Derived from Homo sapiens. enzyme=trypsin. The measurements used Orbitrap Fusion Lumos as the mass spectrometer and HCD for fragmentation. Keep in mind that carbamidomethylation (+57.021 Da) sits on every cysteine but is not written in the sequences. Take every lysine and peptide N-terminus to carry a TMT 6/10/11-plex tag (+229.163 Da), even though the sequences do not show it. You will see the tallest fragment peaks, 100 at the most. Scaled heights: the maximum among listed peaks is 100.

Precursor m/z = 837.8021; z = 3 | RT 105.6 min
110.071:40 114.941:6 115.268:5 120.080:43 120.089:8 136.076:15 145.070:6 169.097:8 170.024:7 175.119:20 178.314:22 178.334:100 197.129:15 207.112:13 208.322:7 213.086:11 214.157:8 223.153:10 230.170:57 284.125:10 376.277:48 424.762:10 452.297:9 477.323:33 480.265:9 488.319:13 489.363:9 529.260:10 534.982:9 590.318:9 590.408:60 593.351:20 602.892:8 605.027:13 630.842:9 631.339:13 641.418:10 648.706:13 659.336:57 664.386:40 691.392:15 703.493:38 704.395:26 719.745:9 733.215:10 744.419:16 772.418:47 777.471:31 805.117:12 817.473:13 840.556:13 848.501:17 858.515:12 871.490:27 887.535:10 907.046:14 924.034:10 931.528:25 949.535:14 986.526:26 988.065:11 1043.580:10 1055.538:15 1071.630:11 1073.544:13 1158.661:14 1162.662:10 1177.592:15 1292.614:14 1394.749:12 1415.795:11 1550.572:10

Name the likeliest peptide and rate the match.
- SYLALATETVDMFHILTK	0.99

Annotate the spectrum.
376.277	y1 +K
477.323	y2 +T
590.408	y3 +L
703.493	y4 +I
840.556	y5 +H
480.265	b2 +SY
593.351	b3 +L
664.386	b4 +A
777.471	b5 +L
848.501	b6 +A
1415.795	y10-H2O
529.260	internal-MFHI
110.071	immonium H
120.080	immonium F
136.076	immonium Y
230.170	whole tag

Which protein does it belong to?
Ubiquitin conjugation factor E4 B (UBE4B, O95155), residues 1085 to 1102.

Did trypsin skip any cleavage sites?
It has none.